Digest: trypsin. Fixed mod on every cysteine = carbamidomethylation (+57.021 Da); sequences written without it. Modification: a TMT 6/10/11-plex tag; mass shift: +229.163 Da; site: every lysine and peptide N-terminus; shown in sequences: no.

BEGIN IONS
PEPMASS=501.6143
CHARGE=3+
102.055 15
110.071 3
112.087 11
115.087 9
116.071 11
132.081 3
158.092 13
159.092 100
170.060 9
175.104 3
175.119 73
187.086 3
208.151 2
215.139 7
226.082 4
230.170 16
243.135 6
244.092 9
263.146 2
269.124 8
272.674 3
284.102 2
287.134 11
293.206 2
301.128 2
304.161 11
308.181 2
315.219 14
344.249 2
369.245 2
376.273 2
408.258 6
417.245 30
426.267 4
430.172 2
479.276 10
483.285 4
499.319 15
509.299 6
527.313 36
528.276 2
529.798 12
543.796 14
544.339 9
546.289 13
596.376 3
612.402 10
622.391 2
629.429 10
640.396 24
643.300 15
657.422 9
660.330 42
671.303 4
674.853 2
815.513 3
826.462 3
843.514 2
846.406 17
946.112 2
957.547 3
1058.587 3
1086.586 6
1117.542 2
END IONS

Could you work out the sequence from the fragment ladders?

The neutral mass is 1501.821 Da for the 3+ precursor at m/z 501.6143.

y ladder as read from the C-terminus, with water plus a proton (19.018) as the base:
y1 175.119: +156.101 = R
y2 304.161: +129.042 = E
y3 417.245: +113.084 = L/I
y4 546.289: +129.044 = E
y5 660.330: +114.041 = N
y6 846.406: +186.076 = W
From the last y ion to the intact peptide (MH+): 656.42 = a gap, left open

b series, N-terminal residue first, counted from a proton (1.007):
b? 544.339: +543.332 = a gap, left open
b? 657.422: +113.083 = L/I
b? 957.547: +300.125 = a gap that fits H + Y, or N + W (order open)
b? 1086.586: +129.039 = E
MH+ - H2O - last b ion: 398.23 = a gap, left open

Result: (543.332 Da)LWNELER, incomplete where a mass is shown. Leu and Ile weigh the same, so both are written L.

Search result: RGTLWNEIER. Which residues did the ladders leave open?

[TMT6plex]-RGT accounts for the 543.332 gap (calc. 543.333).
Calculated mass 1501.820 Da; observed 1501.821 Da.

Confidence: 99%
Assigned peaks: 102.055 (imm. E), 112.087 (imm. R-17), 158.092 (y1-17), 159.092 (imm. W), 175.119 (y1), 215.139 (internal TL), 226.082 (internal NE-18), 230.170 (whole tag), 243.135 (internal EI), 244.092 (internal NE), 272.674 (b3^2+), 287.134 (y2-17), 301.128 (internal WN), 304.161 (y2), 417.245 (y3), 426.267 (b2-17), 430.172 (internal WNE), 479.276 (b6^2+), 527.313 (b3-17), 528.276 (y4-18), 543.796 (b7^2+), 544.339 (b3), 546.289 (y4), 629.429 (a4), 640.396 (b4-17), 643.300 (y5-17), 657.422 (b4), 660.330 (y5), 846.406 (y6), 957.547 (b6), 1058.587 (a7), 1086.586 (b7)